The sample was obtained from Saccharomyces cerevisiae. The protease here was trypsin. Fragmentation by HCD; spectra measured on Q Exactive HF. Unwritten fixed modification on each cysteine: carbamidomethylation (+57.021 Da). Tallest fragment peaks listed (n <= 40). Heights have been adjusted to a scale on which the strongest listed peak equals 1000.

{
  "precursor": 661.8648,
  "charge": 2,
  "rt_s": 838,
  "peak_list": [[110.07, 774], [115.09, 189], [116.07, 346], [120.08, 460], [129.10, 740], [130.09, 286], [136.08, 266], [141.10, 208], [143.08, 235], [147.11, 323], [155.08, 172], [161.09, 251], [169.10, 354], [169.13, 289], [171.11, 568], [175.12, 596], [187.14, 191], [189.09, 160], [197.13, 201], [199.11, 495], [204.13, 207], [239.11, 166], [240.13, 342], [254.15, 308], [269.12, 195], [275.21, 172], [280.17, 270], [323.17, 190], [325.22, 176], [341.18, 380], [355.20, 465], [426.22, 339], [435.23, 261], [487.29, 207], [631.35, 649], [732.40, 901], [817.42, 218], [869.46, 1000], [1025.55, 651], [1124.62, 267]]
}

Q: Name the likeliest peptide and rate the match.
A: TPVGVHTGSALQR (99%)

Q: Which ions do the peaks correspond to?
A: imm. H = 110.07, PV-CO internal = 169.13, a2 = 171.11, y1 = 175.12, PV internal = 197.13, b2 = 199.11, HT internal = 239.11, PVG internal = 254.15, b3-H2O = 280.17, b4 = 355.20, y8(2+) = 435.23, y6 = 631.35, y7 = 732.40, y8 = 869.46, y10 = 1025.55, y11 = 1124.62

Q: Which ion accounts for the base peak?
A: That's y8 at m/z 869.46, in other words the last 8 residues (HTGSALQR), charge 1+.

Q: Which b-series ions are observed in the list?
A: b2 and b4.